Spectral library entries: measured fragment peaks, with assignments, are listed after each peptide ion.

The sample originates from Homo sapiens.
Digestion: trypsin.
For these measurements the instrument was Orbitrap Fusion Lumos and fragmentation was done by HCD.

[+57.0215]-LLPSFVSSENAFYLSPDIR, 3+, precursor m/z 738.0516
(115.087 13)
(120.081 63) (immonium F)
(129.103 15)
(130.065 7)
(130.086 7)
(136.076 37) (immonium Y)
(143.118 54) (a1)
(147.113 12)
(155.082 8)
(159.077 7)
(159.092 19)
(167.082 8)
(169.061 19)
(171.113 8) (b1)
(175.119 22) (y1)
(178.235 48)
(183.149 8)
(185.092 7)
(187.072 49)
(197.129 7)
(198.124 21)
(199.108 9)
(200.140 7)
(201.124 11)
(204.135 10)
(211.144 8)
(213.160 10)
(226.119 100)
(227.103 12)
(230.150 11)
(233.166 7)
(240.135 18)
(244.093 8)
(249.161 6)
(256.203 88) (a2)
(258.145 10)
(259.093 10)
(261.160 7)
(268.130 7)
(284.198 19) (b2)
(286.141 13)
(288.204 73) (y2)
(291.167 15)
(312.192 11)
(314.150 13) (int. PSF-H2O)
(332.161 17) (int. PSF)
(334.140 10)
(343.233 10)
(355.161 34)
(360.229 11)
(373.188 42)
(378.199 44)
(403.233 10) (y3)
(411.262 7)
(431.231 13) (int. PSFV)
(458.277 7)
(468.248 11)
(473.313 9)
(486.272 25)
(491.284 23)
(500.287 17) (y4)
(522.315 7)
(537.322 12)
(582.336 10)
(585.342 20)
(586.346 24)
(587.316 44) (y5)
(594.854 45)
(596.305 7)
(604.368 49)
(698.425 25)
(700.400 36) (y6)
(703.436 37)
(720.368 8)
(721.352 7)
(728.330 7)
(784.353 7)
(791.452 10)
(811.510 6)
(816.520 39)
(862.479 9)
(863.463 52) (y7)
(879.511 35)
(919.414 22)
(963.589 82)
(991.524 16)
(992.510 7)
(1010.533 30) (y8)
(1012.517 7) (y18-H2O^2)
(1064.587 26)
(1069.541 8)
(1074.624 11)
(1081.573 8) (y9)
(1091.651 16)
(1098.549 7)
(1104.607 7)
(1163.657 8)
(1188.701 41)
(1195.614 7) (y10)
(1498.722 8) (y13)
Estimated confidence: fairly high